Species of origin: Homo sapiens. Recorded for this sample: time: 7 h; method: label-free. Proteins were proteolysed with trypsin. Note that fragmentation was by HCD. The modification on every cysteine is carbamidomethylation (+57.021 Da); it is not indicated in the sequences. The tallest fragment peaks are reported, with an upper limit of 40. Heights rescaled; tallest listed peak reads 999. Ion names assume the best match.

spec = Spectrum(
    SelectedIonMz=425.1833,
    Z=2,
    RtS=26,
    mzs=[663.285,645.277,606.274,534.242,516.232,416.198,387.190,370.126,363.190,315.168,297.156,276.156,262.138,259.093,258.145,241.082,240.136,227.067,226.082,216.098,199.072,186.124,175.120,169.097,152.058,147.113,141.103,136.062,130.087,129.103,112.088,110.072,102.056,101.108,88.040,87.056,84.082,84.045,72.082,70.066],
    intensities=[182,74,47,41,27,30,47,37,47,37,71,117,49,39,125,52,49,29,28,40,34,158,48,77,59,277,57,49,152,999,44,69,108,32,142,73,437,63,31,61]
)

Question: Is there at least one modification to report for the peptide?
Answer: No, none to report.

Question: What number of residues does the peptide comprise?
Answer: The peptide has 7 residues.

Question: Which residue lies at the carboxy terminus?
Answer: K, that is, lysine.

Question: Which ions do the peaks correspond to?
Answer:
147.113 y1 +K
276.156 y2 +E
363.190 y3 +S
606.274 y5 +NE
129.103 y1-H2O
130.087 y1-NH3
258.145 y2-H2O
226.082 b2-H2O
227.067 b2-NH3
87.056 a1
216.098 a2
84.045 Imm-E-H2O
84.082 Imm-K-NH3
101.108 Imm-K
102.056 Imm-E

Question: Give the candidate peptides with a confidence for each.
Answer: {"NENESEK": "high"}

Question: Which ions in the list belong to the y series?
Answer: y1, y2, y3 and y5.